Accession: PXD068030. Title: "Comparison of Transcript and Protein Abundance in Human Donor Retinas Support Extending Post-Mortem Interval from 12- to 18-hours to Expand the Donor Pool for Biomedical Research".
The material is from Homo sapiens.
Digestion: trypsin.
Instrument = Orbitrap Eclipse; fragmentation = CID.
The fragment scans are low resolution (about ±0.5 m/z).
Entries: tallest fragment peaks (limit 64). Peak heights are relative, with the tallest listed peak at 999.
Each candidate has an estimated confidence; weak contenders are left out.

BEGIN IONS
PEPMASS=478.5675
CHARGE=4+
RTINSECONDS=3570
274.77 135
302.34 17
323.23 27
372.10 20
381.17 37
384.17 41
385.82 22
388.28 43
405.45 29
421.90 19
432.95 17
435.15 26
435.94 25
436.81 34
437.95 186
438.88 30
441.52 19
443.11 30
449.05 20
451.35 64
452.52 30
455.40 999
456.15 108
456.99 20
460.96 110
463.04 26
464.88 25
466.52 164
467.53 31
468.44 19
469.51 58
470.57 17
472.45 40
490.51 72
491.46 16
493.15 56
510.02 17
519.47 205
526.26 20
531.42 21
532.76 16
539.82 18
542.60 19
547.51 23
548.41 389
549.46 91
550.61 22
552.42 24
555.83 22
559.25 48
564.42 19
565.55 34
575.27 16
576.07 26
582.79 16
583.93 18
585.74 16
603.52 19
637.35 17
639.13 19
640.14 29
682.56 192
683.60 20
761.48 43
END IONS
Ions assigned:
  451.35 y1+ +K[TMTpro]
  548.41 y2+ +P
  274.77 y2++
  576.07 y5++ +LGK[TMTpro]
  547.51 b2+ +[TMTpro]-EL
  761.48 b4+ +TL
  437.95 b5++ +L
  466.52 b6++ +G
  682.56 b7++ +K[TMTpro]
  519.47 y4++ or a2+
  549.46 y2+ isotope
Candidates: {"[TMTpro]-ELTLLGK[TMTpro]PK[TMTpro]": "99%"}
Formula: C70[13C]21H158N14[15N]6O22; Monoisotopic mass: 1910.2386 Da; Backbone bonds with an ion: 6 of 8; Protein match: Transcription factor A, mitochondrial (TFAM, Q00059); Neutral mass: 1910.241 Da